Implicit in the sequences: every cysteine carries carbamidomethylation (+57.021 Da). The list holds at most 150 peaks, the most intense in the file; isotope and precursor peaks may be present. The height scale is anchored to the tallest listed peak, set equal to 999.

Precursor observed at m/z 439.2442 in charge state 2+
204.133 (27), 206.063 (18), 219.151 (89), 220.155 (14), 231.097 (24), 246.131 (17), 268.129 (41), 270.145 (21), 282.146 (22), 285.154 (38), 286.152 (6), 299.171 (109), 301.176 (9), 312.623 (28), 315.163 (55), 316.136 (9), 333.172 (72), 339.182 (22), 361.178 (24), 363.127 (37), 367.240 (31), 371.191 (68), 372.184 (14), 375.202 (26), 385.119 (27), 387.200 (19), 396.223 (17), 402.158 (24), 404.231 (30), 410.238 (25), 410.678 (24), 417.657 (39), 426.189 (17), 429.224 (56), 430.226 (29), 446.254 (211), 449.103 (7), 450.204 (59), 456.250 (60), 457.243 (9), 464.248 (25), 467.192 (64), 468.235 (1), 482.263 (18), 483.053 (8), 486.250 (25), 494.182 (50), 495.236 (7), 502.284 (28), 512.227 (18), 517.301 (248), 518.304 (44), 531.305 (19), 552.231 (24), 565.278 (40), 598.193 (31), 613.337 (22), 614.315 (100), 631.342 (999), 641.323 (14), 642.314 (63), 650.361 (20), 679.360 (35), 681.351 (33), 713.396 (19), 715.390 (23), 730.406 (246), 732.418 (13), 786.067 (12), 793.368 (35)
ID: FVNALEGK (99%)
Elemental formula: C40H64N10O12; Monoisotopic mass: 876.4705 Da; Explained intensity: 66%; Source protein: P-type Zn(2+) transporter (SAMN05444388_104240, A0A1M5MP94); Location: 394-401; Species: Flavobacterium johnsoniae; Measured neutral mass: 876.474 Da
Interpreted peaks: [(204.133, "y2"), (333.172, "y3"), (446.254, "y4"), (517.301, "y5"), (631.342, "y6"), (730.406, "y7"), (361.178, "b3"), (315.163, "y3-H2O"), (429.224, "y4-NH3"), (613.337, "y6-H2O"), (614.315, "y6-NH3"), (713.396, "y7-NH3"), (219.151, "a2"), (285.154, "int(VNA)"), (299.171, "int(NAL)"), (371.191, "int(ALEG)"), (220.155, "a2 iso1"), (430.226, "y4-NH3 iso1"), (518.304, "y5 iso1")]

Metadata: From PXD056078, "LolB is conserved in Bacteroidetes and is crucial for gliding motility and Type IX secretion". This one is from Flavobacterium johnsoniae. Digestion: trypsin. Instrument = timsTOF Pro.